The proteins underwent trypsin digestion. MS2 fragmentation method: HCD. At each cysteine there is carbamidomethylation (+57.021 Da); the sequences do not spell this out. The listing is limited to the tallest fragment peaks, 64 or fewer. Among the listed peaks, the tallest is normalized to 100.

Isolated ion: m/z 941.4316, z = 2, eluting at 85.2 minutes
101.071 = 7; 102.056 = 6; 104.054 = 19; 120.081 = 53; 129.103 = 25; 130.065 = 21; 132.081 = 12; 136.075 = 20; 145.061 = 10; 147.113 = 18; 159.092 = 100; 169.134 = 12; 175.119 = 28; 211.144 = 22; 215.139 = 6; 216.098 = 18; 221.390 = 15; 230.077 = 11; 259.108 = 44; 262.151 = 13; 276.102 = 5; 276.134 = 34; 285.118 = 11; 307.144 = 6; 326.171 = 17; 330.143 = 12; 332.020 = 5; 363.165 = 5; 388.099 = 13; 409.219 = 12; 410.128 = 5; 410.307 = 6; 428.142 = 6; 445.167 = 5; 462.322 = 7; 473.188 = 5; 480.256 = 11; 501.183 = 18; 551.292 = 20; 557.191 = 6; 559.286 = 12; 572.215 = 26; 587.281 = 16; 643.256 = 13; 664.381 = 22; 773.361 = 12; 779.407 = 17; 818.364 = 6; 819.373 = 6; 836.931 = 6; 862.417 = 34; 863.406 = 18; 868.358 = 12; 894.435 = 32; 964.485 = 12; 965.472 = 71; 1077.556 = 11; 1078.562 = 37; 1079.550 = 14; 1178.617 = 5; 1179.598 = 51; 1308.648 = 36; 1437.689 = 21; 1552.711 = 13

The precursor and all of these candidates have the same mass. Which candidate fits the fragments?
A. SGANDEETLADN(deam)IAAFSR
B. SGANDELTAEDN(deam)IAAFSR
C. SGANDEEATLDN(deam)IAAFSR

Pick A, SGANDEETLADN(deam)IAAFSR. Ion types: b and y; matched: 18 for A, 15 for B and 16 for C.

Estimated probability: 0.99
Peak assignments: y1 (175.119), y2 (262.151), y3 (409.219), y4 (480.256), y5 (551.292), y6 (664.381), y7 (779.407), y8 (894.435), y9 (965.472), y10 (1078.562), y11 (1179.598), y12 (1308.648), y13 (1437.689), y14 (1552.711), b2 (145.061), b3 (216.098), b4 (330.143), b5 (445.167), b5-17 (428.142), b6-17 (557.191), internal TL (215.139), internal ND (230.077), immonium E (102.056), immonium F (120.081)